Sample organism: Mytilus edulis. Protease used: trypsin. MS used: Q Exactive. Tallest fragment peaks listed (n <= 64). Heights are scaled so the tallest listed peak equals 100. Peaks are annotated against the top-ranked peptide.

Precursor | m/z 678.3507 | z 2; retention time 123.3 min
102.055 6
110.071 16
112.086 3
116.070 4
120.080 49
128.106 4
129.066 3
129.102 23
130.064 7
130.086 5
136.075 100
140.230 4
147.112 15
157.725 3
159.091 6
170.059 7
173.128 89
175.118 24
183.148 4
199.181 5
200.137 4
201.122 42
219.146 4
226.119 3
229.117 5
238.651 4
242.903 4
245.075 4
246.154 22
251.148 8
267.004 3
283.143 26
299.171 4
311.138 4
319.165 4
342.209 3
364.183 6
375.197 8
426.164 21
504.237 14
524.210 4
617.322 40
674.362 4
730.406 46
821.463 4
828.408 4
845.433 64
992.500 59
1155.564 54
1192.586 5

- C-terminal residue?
  R, that is, arginine.

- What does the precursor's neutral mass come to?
  Subtract 1.00728 from the m/z and multiply the result by 2: 1354.687 Da.

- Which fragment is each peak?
  - y1, 175.118
- y2, 246.154
- y3, 375.197
- y4, 504.237
- y5, 617.322
- y6, 730.406
- y7, 845.433
- y8, 992.500
- y9, 1155.564
- b2, 201.122
- b3, 364.183
- y7-NH3, 828.408
- a2, 173.128
- DI internal, 229.117
- YF-CO internal, 283.143
- YF internal, 311.138
- YFD internal, 426.164
- imm E, 102.055
- imm R-NH3, 112.086
- imm F, 120.080
- imm Y, 136.075

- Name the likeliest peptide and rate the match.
  SIYFDILEEAR
Assignment confidence: 90%

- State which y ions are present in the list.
  y1, y2, y3, y4, y5, y6, y7, y8 and y9.

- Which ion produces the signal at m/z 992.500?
  Peak at m/z 992.500, assigned y8: the last 8 residues (FDILEEAR), charge 1+.

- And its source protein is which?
  BCS1 (MEDL_54450, A0A8S3U941), residues 145 to 155.

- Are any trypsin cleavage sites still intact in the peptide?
  None were missed.